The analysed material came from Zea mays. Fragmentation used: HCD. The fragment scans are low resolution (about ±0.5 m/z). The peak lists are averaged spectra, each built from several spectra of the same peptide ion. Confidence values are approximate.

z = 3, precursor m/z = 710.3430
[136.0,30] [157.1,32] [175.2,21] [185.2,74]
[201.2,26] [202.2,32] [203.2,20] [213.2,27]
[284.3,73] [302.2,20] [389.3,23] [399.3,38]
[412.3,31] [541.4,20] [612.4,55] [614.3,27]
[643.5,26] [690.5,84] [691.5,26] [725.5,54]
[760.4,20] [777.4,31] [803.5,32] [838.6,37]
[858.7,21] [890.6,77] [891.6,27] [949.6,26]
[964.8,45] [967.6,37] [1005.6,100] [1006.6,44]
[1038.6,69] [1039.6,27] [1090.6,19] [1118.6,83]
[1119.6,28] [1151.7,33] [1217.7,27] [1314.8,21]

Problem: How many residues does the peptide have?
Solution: 19 residues in total.

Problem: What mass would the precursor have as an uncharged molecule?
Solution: Subtract 1.00728 from the m/z and multiply the result by 3: 2128.007 Da.

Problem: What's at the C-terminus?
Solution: Lysine (K).

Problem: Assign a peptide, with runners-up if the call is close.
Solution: {"SNPDADSQYLAELLAEHQK": "99%"}

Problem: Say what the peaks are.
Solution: imm(Y) 136.0, b2-NH3 185.2, b2 202.2, y3 412.3, y4 541.4, y5 612.4, y17+++ 643.5, y6 725.5, y7 838.6, y15++ 858.7, y8-H2O 949.6, y17++ 964.8, y8 967.6, y9 1038.6, y9 M+1 1039.6, y10 1151.7, y11 1314.8

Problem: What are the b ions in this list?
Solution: b2.

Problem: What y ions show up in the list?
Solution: y3, y4, y5, y6, y7, y8, y9, y10, y11, y15 and y17.

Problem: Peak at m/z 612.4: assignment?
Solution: m/z 612.4 is due to y5, that is, the last 5 residues (AEHQK), charge 1+.